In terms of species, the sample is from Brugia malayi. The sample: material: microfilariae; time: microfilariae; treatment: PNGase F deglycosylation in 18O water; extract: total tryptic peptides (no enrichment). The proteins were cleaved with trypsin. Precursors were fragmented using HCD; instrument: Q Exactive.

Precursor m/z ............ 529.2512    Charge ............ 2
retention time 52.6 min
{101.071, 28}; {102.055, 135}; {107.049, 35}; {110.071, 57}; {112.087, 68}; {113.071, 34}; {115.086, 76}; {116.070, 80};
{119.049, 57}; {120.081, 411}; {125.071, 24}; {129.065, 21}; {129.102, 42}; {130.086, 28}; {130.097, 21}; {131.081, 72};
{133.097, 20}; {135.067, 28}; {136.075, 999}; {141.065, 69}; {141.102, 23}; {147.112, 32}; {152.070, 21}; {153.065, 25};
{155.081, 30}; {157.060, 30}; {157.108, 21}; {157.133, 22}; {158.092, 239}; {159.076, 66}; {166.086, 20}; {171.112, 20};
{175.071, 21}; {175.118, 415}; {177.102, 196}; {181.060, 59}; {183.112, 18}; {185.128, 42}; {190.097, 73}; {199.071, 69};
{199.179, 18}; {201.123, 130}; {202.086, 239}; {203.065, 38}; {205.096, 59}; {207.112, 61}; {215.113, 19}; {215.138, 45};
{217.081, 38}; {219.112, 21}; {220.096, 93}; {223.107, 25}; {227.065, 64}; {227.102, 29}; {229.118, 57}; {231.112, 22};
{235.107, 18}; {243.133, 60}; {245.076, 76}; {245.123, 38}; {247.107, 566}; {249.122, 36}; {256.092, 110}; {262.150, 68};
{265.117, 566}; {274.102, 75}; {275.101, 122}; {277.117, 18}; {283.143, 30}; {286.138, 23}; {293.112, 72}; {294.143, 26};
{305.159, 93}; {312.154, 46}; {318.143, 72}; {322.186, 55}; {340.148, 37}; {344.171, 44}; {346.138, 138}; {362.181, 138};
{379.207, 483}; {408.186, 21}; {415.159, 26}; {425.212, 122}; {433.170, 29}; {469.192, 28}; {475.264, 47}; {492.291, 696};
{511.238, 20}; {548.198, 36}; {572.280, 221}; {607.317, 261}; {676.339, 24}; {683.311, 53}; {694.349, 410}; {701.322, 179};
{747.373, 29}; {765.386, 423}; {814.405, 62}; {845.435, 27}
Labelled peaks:
immonium Y: 136.075
y4+: 492.291
a2+: 265.117
y3+: 379.207
y7+: 765.386
y1+: 175.118
immonium F: 120.081
y6+: 694.349
y5+: 607.317
y1-NH3+: 158.092
internal GF-CO: 177.102
b3-H2O+: 346.138
y3-NH3+: 362.181
a1+: 102.055
internal DI-CO: 201.123
b2-H2O+: 275.101
internal ASD-H2O: 256.092
y2-NH3+: 305.159
internal ASD: 274.102
internal AS-CO: 131.081
b2+: 293.112
internal AS-H2O: 141.065
immonium R-NH3: 112.087
internal AS: 159.076
internal YA-CO: 207.112
internal GF: 205.096
internal DI: 229.118
y2+: 322.186
y4-NH3+: 475.264
internal SD: 203.065
b5-H2O+: 548.198
y7-H2O+: 747.373
b4-H2O+: 433.170
y6-H2O+: 676.339
internal DIG: 286.138
y1-H2O+: 157.108
internal SD-CO: 175.071
internal IG: 171.112
internal YA: 235.107
Interpretation: EYASDIGFR, 99%
Molecular formula: C47H68N12O16 | Theoretical neutral mass: 1056.4876 Da | Mass error: +0.2 ppm | Matched intensity: 66% | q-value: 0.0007 | From protein: Small ribosomal subunit protein uS14 (Bma-rps-29, A0A1I9G6C9) | Organism: Brugia malayi | Residues whose order the peaks leave open: E1-Y2